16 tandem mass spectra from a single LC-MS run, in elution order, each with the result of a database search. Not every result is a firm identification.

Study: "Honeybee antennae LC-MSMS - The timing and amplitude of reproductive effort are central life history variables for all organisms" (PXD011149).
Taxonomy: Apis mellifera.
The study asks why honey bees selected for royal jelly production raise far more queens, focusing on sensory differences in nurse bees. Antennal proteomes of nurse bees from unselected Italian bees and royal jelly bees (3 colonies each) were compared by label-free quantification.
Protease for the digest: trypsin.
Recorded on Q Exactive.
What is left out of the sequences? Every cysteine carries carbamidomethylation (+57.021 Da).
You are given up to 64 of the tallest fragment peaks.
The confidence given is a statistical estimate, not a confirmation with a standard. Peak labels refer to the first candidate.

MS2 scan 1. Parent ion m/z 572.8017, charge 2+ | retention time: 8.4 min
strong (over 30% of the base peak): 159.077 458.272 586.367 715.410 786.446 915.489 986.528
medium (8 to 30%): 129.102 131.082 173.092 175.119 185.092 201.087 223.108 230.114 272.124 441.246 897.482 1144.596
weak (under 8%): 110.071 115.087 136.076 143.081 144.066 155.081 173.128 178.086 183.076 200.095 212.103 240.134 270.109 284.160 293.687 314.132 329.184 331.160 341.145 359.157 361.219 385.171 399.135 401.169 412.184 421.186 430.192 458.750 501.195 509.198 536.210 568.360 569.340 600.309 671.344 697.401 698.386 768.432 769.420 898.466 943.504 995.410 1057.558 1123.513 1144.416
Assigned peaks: y1 175.12 | y3 361.22 | y4 458.27 | y5 586.37 | y5 2+ 293.69 | y6 715.41 | y7 786.45 | y8 915.49 | y9 986.53 | y10 1057.56 | b2 159.08 | b3 230.11 | b4 359.16 | b5 430.19 | y4-NH3 441.25 | y5-H2O 568.36 | y5-NH3 569.34 | y6-H2O 697.40 | y6-NH3 698.39 | y7-H2O 768.43 | y7-NH3 769.42 | y8-H2O 897.48 | y8-NH3 898.47 | b3-H2O 212.10 | b4-H2O 341.15 | b5-H2O 412.18 | a2 131.08 | a4 331.16 | parent 1144.60 | int. AA-CO 115.09 | int. AA 143.08 | int. AE-CO 173.09 | int. AE-H2O 183.08 | int. PS 185.09 | int. AE 201.09 | int. AAE 272.12 | int. PSV 284.16 | int. AEK 329.18 | int. AEAE 401.17
Call: SAAEAEKPSVR
How sure: secure, 99%
Other candidates: none found
Formula: C47H81N15O18
Measured neutral mass: 1143.589 Da

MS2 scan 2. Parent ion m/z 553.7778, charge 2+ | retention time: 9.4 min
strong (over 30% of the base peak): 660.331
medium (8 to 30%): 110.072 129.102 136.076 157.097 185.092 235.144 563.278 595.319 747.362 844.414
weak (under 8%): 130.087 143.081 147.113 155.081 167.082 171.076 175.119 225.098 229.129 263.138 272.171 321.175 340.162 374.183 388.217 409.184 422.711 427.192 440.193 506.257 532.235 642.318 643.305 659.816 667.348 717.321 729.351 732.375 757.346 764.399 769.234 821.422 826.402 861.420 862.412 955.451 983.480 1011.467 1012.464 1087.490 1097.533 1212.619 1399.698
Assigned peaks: y1 147.11 | y3 321.18 | y5 506.26 | y6 563.28 | y7 660.33 | y8 747.36 | y8 2+ 374.18 | y9 844.41 | y9 2+ 422.71 | b2 263.14 | y1-H2O 129.10 | y1-NH3 130.09 | y7-H2O 642.32 | y7-NH3 643.31 | y8-H2O 729.35 | y9-H2O 826.40 | a2 235.14 | int. PG 155.08 | int. PS-CO 157.10 | int. PS-H2O 167.08 | int. PS 185.09 | int. PGGQ 340.16 | int. PGGQS 427.19 | immonium Y 136.08
Call: YVPSPGGQSSK
How sure: secure, 99%
Other candidates: none found
Formula: C48H75N13O17
Measured neutral mass: 1105.541 Da

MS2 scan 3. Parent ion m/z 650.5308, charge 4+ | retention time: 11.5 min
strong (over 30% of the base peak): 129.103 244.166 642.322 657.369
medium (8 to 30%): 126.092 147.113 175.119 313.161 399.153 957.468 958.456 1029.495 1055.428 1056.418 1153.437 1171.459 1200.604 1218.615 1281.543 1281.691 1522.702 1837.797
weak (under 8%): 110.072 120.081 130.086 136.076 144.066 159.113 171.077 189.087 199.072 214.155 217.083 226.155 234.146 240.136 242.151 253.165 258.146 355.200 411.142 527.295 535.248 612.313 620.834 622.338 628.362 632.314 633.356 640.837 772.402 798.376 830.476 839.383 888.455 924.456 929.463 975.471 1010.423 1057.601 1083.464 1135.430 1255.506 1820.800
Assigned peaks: y1 147.11 | y14 1522.70 | b2 217.08 | y1-H2O 129.10 | y1-NH3 130.09 | y2-H2O 258.15 | y18-H2O 1820.80 | b2-H2O 199.07 | a2 189.09
Call: DTQTDSIGDGSSSGDEKADDDKVEK
How sure: uncertain, 60%
Other candidates: none of these, uncertain, 40%
Measured neutral mass: 2598.094 Da

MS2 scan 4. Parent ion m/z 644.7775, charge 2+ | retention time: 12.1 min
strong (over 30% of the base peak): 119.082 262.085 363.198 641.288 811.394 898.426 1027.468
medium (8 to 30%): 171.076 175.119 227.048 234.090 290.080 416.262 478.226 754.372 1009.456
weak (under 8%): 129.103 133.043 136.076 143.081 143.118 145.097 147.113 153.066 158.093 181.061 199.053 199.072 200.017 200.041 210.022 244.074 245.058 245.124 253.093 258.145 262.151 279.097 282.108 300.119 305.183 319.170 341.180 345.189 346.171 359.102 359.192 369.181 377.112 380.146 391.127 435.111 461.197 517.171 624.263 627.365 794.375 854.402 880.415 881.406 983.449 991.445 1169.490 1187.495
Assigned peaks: y1 175.12 | y2 262.15 | y3 363.20 | y4 478.23 | y5 641.29 | y6 754.37 | y7 811.39 | y8 898.43 | y9 1027.47 | y10 1187.50 | b2 262.09 | b3 391.13 | y1-NH3 158.09 | y2-NH3 245.12 | y3-H2O 345.19 | y3-NH3 346.17 | y4-NH3 461.20 | y5-NH3 624.26 | y7-NH3 794.38 | y8-H2O 880.42 | y8-NH3 881.41 | y9-H2O 1009.46 | y10-H2O 1169.49 | b2-H2O 244.07 | b5-H2O 517.17 | a2 234.09 | int. SGI 258.15 | int. YD 279.10 | int. CE 290.08 | int. CES-H2O 359.10 | int. CES 377.11 | int. YDT 380.15 | immonium C(cam) 133.04 | immonium Y 136.08
Call: TCESGIYDTSR
How sure: secure, 99%
Other candidates: none found
Formula: C51H81N15O22S
Measured neutral mass: 1287.540 Da

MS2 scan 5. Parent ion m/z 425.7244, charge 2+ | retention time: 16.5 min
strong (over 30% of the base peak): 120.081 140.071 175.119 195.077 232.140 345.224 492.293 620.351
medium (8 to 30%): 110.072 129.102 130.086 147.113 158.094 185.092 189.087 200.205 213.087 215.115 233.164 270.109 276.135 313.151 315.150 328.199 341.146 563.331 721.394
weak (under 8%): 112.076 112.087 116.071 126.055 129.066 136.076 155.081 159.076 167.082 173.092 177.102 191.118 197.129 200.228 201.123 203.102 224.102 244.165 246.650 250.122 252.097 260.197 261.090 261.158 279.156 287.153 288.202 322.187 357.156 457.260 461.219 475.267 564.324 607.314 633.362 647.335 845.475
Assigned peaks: y1 175.12 | y2 232.14 | y3 345.22 | y4 492.29 | y4 2+ 246.65 | y5 563.33 | y6 620.35 | y7 721.39 | y1-NH3 158.09 | y2-NH3 215.12 | y3-NH3 328.20 | y4-NH3 475.27 | b2-H2O 213.09 | b3-H2O 270.11 | b4-H2O 341.15 | a2 203.10 | int. GA 129.07 | int. TG 159.08 | int. FL-CO 233.16 | int. FL 261.16 | int. GAF 276.14 | immonium R-NH3 112.09 | immonium F 120.08
Call: ETGAFLGR
How sure: secure, 99%
Other candidates: none found
Formula: C37H59N11O12
Measured neutral mass: 849.434 Da

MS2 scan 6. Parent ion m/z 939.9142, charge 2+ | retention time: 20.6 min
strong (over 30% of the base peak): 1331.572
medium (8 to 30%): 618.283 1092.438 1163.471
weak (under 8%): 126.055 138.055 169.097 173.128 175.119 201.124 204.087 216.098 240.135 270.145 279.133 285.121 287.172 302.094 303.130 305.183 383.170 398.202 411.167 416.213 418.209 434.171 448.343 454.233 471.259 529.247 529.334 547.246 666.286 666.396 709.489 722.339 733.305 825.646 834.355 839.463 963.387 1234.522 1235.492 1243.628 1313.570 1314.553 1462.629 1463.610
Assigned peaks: y1 175.12 | y6 618.28 | y7 733.31 | y8 834.36 | y9 963.39 | y10 1092.44 | y11 1163.47 | y12 1234.52 | y13 2+ 666.29 | y14 1462.63 | b2 201.12 | b4 416.21 | b5 547.25 | b13 1331.57 | b3-H2O 270.15 | b4-H2O 398.20 | b5-H2O 529.25 | b13-H2O 1313.57 | b13-NH3 1314.55 | a2 173.13 | int. PA 169.10 | int. SQ 216.10 | int. PAA 240.14 | int. SSQ 303.13 | int. SSQM 434.17
Call: LSSQMPAAEETDAGEADR selected as M+1
How sure: probable, 90%
Other candidates: none found
Formula: C74H120N22O33S
Measured neutral mass: 1877.814 Da (M+1 peak)

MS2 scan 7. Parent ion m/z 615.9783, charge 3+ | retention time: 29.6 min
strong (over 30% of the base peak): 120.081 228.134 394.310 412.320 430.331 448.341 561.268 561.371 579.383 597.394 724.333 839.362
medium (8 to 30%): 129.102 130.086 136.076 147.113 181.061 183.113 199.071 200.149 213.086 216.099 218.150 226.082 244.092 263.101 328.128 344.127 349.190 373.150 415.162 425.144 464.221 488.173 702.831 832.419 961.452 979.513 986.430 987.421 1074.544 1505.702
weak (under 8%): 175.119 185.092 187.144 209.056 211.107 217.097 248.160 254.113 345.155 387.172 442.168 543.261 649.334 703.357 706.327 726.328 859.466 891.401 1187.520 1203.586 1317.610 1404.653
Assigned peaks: y1 147.11 | y2 218.15 | y7 832.42 | y8 961.45 | y9 1074.54 | y10 1203.59 | y11 1317.61 | y12 1404.65 | y12 2+ 702.83 | y13 1505.70 | b2 228.13 | y1-H2O 129.10 | y1-NH3 130.09 | b2-NH3 211.11 | b12-NH3 2+ 706.33
Call: LNITSNELEEERAEAK
How sure: probable, 90%
Other candidates: none found
Formula: C76H128N22O31
Measured neutral mass: 1844.913 Da

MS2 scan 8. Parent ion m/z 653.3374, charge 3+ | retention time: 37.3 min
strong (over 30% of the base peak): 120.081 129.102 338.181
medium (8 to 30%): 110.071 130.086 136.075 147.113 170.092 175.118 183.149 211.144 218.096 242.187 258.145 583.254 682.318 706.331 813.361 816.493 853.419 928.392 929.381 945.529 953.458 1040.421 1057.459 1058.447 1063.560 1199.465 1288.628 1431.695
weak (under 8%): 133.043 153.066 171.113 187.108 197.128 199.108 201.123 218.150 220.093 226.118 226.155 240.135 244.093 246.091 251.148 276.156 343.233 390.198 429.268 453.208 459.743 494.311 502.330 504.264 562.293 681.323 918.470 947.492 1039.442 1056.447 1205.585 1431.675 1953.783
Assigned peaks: y1 147.11 | y2 276.16 | y4 504.26 | y8 947.49 | y10 1205.59 | y12 1431.70 | b2 242.19 | b3 343.23 | y1-H2O 129.10 | y1-NH3 130.09 | y2-H2O 258.15
Call: LKTPSPEEESDLKDIEK
How sure: probable, 90%
Other candidates: none found
Formula: C84H140N20O33
Measured neutral mass: 1956.990 Da

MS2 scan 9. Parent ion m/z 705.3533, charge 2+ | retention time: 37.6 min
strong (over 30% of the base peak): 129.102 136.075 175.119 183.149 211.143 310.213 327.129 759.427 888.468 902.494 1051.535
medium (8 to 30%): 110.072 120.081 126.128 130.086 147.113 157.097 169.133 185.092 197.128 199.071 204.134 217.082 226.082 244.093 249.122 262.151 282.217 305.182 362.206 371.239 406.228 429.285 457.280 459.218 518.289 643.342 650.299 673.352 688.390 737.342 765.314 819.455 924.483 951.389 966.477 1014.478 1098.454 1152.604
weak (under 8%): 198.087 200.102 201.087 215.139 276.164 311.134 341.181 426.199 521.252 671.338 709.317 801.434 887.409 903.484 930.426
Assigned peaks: y1 175.12 | y2 276.16 | y4 518.29 | y7 819.46 | y8 966.48 | b2 244.09 | y7-H2O 801.43 | y8-CH4SO 902.49 | b2-H2O 226.08 | b3-H2O 327.13 | b4-H2O 426.20 | parent-CH4SO 2+ 673.35
Call: [+42.0106]-SNTVM[+15.9949]STIIETR
How sure: probable, 90%
Other candidates: none found
Formula: C57H100N16O23S
Measured neutral mass: 1408.692 Da
Probably co-isolated: GVTTYEATEGIIR, 2+, precursor 705.37. Ions: b2 157.10 | y6 688.39 | y7 759.43 | y8 888.47 | y9 1051.54

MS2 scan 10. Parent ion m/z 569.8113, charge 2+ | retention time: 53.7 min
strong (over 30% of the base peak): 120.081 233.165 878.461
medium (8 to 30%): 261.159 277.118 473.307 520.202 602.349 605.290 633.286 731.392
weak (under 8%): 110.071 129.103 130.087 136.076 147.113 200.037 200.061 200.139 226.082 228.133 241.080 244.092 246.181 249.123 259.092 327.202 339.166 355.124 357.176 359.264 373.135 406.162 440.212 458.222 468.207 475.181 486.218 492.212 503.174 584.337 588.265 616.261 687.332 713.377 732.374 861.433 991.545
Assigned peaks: y1 147.11 | y2 246.18 | y3 359.26 | y4 473.31 | y5 602.35 | y6 731.39 | y7 878.46 | y8 991.55 | b2 261.16 | y1-H2O 129.10 | y1-NH3 130.09 | y5-H2O 584.34 | y6-H2O 713.38 | y7-NH3 861.43 | a2 233.17 | int. NI-CO 200.14 | int. EN-H2O 226.08 | int. NI 228.13 | int. EE-H2O 241.08 | int. EN 244.09 | int. FE-CO 249.12 | int. EE 259.09 | int. FE 277.12 | int. NIV 327.20 | int. ENI-H2O 339.17 | int. EEN-H2O 355.12 | int. ENI 357.18 | int. EEN 373.14 | int. FEE 406.16 | int. EENI 486.22 | int. FEEN 520.20 | immonium F 120.08
Call: FIFEENIVK
How sure: secure, 99%
Other candidates: none found
Formula: C55H83N11O15
Measured neutral mass: 1137.608 Da

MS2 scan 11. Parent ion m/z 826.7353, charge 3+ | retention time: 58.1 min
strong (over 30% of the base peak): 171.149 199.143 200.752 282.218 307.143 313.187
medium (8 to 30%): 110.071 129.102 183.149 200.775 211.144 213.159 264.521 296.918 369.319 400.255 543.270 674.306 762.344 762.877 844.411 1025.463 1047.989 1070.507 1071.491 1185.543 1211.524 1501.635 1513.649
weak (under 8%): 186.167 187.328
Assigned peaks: y2 307.14 | y4 543.27 | y5 674.31 | y7 844.41 | y9 1070.51 | y10 1185.54 | y13 1501.64 | y18 2+ 1047.99 | b2 199.14 | b3 313.19 | y1-H2O 129.10 | a2 171.15 | int. PI-CO 183.15 | int. PI 211.14 | immonium H 110.07
Call: VVNAPIFHVNSDDPEAVMHVCK
How sure: probable, 90%
Other candidates: none found
Formula: C108H168N30O33S2
Measured neutral mass: 2477.184 Da

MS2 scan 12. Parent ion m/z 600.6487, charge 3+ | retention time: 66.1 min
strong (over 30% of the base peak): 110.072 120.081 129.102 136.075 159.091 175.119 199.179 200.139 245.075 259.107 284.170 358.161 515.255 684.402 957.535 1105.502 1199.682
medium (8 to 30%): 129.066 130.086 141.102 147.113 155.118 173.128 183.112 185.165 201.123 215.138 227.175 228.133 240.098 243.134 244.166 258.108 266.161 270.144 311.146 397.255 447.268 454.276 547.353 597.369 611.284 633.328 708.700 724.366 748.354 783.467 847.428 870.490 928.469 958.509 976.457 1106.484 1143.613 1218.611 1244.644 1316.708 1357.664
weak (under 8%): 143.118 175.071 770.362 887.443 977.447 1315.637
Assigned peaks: y1 147.11 | y2 284.17 | y3 397.26 | y5 597.37 | y6 684.40 | y7 783.47 | y8 870.49 | y9 957.54 | y10 1143.61 | y11 1244.64 | b2 228.13 | y1-H2O 129.10 | y1-NH3 130.09 | y2-H2O 266.16 | a2 200.14 | immonium H 110.07 | immonium W 159.09
Call: NIQEATWSSVSSIIHK
How sure: secure, 99%
Other candidates: none found
Formula: C79H126N22O26
Measured neutral mass: 1798.924 Da

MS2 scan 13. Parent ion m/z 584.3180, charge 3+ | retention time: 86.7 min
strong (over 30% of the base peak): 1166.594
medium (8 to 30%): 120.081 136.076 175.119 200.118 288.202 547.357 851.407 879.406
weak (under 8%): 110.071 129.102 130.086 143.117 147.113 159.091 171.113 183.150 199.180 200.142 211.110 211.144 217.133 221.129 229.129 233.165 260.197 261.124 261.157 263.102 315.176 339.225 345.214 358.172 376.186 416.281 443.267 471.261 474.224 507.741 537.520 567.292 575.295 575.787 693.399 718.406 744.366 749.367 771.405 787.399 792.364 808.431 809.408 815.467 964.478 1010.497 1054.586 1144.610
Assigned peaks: y1 147.11 | y3 345.21 | y7 815.47 | b2 261.16 | b3 376.19 | y1-H2O 129.10 | y1-NH3 130.09 | b3-H2O 358.17 | a2 233.17 | immonium F 120.08 | immonium Y 136.08
Call: IFDFIVSNPPYIPTK
How sure: probable, 90%
Other candidates: none found
Formula: C86H127N17O22
Measured neutral mass: 1749.932 Da

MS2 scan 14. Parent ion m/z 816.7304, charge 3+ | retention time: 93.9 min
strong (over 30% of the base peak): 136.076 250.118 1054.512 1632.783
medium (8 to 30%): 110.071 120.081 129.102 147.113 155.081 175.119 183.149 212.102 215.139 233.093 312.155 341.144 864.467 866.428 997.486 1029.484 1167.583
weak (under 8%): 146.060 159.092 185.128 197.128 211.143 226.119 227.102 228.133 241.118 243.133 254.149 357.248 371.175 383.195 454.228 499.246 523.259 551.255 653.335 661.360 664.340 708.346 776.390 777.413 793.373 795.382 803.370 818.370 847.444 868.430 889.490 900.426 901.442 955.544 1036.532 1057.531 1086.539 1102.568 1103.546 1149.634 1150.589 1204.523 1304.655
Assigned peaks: y1 175.12 | y6 803.37 | y7 900.43 | y8 997.49 | y8 2+ 499.25 | y9 1054.51 | y10 1167.58 | y11 1304.66 | b8 901.44 | y10-NH3 1150.59 | y12-NH3 2+ 708.35 | a2 250.12 | int. GP 155.08 | int. PN 212.10 | int. EL-CO 215.14 | int. EL 243.13 | int. PNE 341.14 | int. PNEL 454.23 | immonium H 110.07 | immonium F 120.08 | immonium Y 136.08
Call: NYPNELLGDQHIGPPFFGNYR
How sure: probable, 90%
Other candidates: none found
Formula: C113H158N30O32
Measured neutral mass: 2447.169 Da

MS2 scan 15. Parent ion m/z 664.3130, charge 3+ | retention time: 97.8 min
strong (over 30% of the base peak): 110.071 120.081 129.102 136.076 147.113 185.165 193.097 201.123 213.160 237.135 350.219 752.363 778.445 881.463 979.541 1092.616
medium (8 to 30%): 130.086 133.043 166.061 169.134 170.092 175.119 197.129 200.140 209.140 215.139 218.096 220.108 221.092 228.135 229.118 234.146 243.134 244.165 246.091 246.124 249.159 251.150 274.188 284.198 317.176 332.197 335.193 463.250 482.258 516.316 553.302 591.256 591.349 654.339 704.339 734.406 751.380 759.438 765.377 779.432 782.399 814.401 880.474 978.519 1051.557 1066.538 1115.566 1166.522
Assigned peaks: y1 147.11 | y5 591.26 | y6 704.34 | b2 246.09 | b13 2+ 765.38 | y1-H2O 129.10 | y1-NH3 130.09 | a2 218.10
Call: NMEQLKELDDAIEDAEK
How sure: probable, 90%
Other candidates: none found
Formula: C82H135N21O34S
Measured neutral mass: 1989.917 Da

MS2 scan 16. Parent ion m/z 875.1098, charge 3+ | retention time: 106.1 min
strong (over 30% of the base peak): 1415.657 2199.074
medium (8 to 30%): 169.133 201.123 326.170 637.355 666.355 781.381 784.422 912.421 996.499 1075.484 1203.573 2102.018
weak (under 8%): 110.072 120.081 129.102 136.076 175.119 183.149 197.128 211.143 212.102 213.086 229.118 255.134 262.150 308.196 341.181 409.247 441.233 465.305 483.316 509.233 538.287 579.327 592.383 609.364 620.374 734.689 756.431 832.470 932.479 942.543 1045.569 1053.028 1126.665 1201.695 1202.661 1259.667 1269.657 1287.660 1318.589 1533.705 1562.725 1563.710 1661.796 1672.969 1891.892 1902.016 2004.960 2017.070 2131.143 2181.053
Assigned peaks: y1 175.12 | y2 262.15 | y5 579.33 | y6 666.36 | y7 781.38 | y8 912.42 | y9 1075.48 | y10 1203.57 | y12 1415.66 | y13 1562.73 | y14 1661.80 | y16 1891.89 | y17 2004.96 | y19 2199.07 | b2 229.12 | b3 326.17 | b19 2102.02 | y19-H2O 2181.05 | a2 201.12 | int. PV-CO 169.13 | int. LP-CO 183.15 | int. PV 197.13 | int. LP 211.14 | int. PD 213.09 | int. PPL 308.20 | int. PDK 341.18 | int. PLTE 441.23 | int. PPLTE 538.29 | int. PPLTEV 637.36 | immonium F 120.08 | immonium Y 136.08
Call: DLPVPPLTEVFPDKYMDSGIFSR
How sure: secure, 99%
Other candidates: none found
Formula: C121H183N27O36S
Measured neutral mass: 2622.308 Da